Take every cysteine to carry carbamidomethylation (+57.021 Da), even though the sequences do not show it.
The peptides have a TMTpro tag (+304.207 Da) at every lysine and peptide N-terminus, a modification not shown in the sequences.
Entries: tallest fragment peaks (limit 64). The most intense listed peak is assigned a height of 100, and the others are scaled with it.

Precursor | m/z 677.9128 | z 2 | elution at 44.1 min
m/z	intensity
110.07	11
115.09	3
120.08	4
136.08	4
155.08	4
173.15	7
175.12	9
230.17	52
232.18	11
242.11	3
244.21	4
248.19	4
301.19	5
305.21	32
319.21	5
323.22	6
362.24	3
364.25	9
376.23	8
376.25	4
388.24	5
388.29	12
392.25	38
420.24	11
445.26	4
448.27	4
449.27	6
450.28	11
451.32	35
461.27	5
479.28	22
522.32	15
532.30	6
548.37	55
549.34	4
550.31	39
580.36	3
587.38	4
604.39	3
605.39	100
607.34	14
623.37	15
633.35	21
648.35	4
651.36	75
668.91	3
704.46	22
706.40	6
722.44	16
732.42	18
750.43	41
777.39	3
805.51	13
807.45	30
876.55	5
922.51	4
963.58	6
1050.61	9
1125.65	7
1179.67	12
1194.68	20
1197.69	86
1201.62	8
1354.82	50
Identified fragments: 451.32 is y1+, 548.37 is y2+, 605.39 is y3+, 704.46 is y4+, 805.51 is y5+, 876.55 is y6+, 963.58 is y7+, 392.25 is b1+, 479.28 is b2+, 550.31 is b3+, 651.36 is b4+, 750.43 is b5+, 807.45 is b6+, 587.38 is y3-H2O+, 461.27 is b2-H2O+, 532.30 is b3-H2O+, 633.35 is b4-H2O+, 732.42 is b5-H2O+, 364.25 is a1+, 522.32 is a3+, 623.37 is a4+, 722.44 is a5+, 668.91 is precursor-H2O++, 1354.82 is precursor+, 155.08 is int GP, 305.21 is cleaved tag
Best hit: SSATVGPK
Estimated confidence: confident, 99%
Lower-ranked matches: nothing close
Modified residues: only the fixed ones
Molecular formula: C47[13C]14H105N11[15N]4O18
Theoretical neutral mass: 1353.8113 Da
Mass error: -0.2 ppm
Bonds covered: 7 of 7
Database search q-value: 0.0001
Source protein: Histone H2AX (H2ax, P27661)
Protein's organism: Mus musculus
Observed mass: 1353.811 Da
Residues the ladder does not order: none

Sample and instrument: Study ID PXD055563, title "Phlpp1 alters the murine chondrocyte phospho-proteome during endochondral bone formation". The material is from Mus musculus. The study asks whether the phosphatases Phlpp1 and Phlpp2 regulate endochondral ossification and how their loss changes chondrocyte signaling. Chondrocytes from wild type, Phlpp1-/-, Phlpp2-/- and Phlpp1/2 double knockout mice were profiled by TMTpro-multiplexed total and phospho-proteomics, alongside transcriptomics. Recorded for this sample: material: chondrocytes; extract: total protein (unenriched); fraction: 10. Digestion protease: trypsin. Recorded on Orbitrap Fusion Lumos.